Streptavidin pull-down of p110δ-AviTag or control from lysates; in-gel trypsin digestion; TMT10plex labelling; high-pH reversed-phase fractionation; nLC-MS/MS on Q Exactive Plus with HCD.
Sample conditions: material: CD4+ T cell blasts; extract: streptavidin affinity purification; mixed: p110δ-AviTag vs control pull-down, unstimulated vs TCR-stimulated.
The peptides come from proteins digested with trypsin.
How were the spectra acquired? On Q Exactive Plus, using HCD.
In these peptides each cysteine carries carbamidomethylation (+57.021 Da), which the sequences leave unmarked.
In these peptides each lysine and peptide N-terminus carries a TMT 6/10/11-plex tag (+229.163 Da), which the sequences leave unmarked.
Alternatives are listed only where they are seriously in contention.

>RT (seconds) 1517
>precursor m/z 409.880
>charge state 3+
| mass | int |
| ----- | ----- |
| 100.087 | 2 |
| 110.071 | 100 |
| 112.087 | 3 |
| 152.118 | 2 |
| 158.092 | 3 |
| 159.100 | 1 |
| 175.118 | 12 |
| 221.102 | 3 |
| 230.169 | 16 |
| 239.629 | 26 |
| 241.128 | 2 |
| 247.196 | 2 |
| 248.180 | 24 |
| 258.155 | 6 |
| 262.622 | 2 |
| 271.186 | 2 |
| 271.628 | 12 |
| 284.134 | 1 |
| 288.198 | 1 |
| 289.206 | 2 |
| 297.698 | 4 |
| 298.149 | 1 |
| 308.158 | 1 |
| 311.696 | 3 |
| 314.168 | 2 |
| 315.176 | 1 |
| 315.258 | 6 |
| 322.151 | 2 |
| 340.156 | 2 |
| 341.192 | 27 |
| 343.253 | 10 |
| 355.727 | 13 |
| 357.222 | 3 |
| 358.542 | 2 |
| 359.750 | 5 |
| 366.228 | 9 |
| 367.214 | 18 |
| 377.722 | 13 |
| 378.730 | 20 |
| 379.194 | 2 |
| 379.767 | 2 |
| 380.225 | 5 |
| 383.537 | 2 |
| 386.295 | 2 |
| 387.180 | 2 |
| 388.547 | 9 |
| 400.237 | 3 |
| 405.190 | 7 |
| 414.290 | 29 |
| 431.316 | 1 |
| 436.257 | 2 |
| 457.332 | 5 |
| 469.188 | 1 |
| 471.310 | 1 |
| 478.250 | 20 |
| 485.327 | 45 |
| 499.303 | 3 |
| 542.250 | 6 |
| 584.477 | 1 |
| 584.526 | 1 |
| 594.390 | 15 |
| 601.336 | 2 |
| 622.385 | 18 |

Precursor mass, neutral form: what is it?
Using (m/z − 1.00728) × 3, the mass is 1226.618 Da.

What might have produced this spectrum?
IAAHHM[Oxidation]M[Oxidation]R
Probability: 0.99
Alternative assignments: nothing close

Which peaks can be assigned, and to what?
Imm-H (110.071), Imm-R-NH3 (112.087), y1-NH3+ (158.092), y1+ (175.118), intact tag (230.169), y2-CH4SO+ (258.155), b4++ (311.696), a1+ (315.258), y2+ (322.151), b1+ (343.253), b5++ (380.225), a2+ (386.295), p-CH4SO+++ (388.547), y3-CH4SO+ (405.190), b2+ (414.290), a3+ (457.332), y3+ (469.188), b3+ (485.327), y4-CH4SO+ (542.250), a4+ (594.390), b4+ (622.385)